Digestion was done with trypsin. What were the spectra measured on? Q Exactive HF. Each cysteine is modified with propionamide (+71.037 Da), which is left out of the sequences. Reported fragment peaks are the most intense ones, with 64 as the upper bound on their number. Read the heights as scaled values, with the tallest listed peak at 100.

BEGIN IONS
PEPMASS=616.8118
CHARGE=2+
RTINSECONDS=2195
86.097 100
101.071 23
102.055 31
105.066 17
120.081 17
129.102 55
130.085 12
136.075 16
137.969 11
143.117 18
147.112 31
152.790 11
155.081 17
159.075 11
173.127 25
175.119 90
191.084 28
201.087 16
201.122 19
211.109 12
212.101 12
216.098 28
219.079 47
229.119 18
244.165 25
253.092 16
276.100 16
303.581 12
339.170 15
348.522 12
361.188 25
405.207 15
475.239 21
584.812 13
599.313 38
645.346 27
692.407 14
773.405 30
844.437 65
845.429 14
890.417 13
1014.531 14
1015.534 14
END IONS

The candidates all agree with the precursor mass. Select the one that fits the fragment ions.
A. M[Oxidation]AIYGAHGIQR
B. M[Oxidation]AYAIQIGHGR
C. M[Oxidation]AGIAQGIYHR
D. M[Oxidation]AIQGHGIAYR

It is C, M[Oxidation]AGIAQGIYHR.

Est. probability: 0.99
Interpreted peaks:
L/I immonium: 86.10
Q immonium: 101.07
Y immonium: 136.08
b2-CH4SO: 155.08
y1: 175.12
a2: 191.08
b3-CH4SO: 212.10
b2: 219.08
b3: 276.10
y3: 475.24
precursor-CH4SO 2+: 584.81
y5: 645.35
y6: 773.41
y7: 844.44